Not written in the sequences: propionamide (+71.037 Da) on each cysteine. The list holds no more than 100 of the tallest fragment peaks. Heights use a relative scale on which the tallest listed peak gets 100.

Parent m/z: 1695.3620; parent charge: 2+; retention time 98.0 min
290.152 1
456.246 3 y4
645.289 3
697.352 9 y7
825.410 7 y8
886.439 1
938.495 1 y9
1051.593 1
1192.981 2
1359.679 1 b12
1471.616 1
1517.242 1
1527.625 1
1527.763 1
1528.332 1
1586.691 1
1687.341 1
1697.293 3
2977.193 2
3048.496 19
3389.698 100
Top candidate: VLQPPPEQENVQYAGLDFEAILLQPGSPPDK - low
Neutral mass: 3388.709 Da

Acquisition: Species: Homo sapiens. Experimental condition: material: cerebral cortex; clinical group: chronic traumatic encephalopathy; extract: sarkosyl-insoluble fraction. Peptides were produced with trypsin as the protease. The spectra were recorded on timsTOF Pro.